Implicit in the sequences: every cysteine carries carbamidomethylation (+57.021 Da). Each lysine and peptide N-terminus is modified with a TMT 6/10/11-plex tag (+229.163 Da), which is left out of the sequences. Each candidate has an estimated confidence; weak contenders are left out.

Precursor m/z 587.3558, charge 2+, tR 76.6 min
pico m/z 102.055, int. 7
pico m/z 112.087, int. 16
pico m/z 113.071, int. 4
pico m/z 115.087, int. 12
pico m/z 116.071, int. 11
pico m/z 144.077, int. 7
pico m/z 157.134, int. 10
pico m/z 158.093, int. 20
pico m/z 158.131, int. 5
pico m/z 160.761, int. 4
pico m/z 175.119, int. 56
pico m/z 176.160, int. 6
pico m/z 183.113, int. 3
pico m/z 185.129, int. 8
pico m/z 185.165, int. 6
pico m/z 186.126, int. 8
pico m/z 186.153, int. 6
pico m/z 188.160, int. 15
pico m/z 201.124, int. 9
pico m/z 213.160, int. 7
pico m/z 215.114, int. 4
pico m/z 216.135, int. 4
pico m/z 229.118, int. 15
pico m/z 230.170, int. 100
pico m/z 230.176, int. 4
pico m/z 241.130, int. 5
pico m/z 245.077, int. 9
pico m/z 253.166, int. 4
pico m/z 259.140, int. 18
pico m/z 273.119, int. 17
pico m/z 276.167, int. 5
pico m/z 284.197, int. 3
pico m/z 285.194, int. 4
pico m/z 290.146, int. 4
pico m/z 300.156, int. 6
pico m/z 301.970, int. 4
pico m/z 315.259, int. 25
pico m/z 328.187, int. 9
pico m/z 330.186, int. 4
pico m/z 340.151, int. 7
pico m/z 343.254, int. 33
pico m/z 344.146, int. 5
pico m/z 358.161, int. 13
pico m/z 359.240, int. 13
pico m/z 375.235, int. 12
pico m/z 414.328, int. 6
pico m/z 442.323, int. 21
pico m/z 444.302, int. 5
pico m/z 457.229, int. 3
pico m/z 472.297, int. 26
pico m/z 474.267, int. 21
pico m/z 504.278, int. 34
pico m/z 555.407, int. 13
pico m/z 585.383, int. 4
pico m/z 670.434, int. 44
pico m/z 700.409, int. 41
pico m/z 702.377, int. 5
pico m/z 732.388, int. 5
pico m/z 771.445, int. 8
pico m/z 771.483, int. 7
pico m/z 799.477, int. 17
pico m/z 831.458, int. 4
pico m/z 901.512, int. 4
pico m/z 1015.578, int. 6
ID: LVLDEVTR
Est. probability: 0.99
Modifications: only the fixed ones
Formula: C49[13C]4H93N12[15N]O16
Theoretical neutral mass: 1172.6968 Da
Error: +0.2 ppm
Matched intensity: 58%
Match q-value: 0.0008
Protein's organism: Drosophila melanogaster
Observed mass: 1172.697 Da
Order not shown by the fragments: none
Peak identities:
- imm. E, 102.055
- imm. R-NH3, 112.087
- y1-NH3, 158.093
- y1, 175.119
- intact tag, 230.170
- y2-NH3, 259.140
- y2, 276.167
- a1, 315.259
- VLD internal, 328.187
- LDE-H2O internal, 340.151
- b1, 343.254
- DEV internal, 344.146
- LDE internal, 358.161
- y3, 375.235
- a2, 414.328
- b2, 442.323
- VLDE internal, 457.229
- y4, 504.278
- b3, 555.407
- b4, 670.434
- y6, 732.388
- a5, 771.483
- b5, 799.477
- y7, 831.458

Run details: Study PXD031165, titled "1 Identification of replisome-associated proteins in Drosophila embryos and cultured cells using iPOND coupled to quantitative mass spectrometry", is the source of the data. The sample originates from Drosophila melanogaster. Recorded for this sample: material: whole embryos; time: 3-5 h after egg laying (post-MZT); extract: iPOND streptavidin pull-down of EdU-labelled nascent chromatin; multiplexed conditions: EdU pulse and thymidine chase replicates. Cleaved with trypsin. For these spectra the fragmentation method was HCD.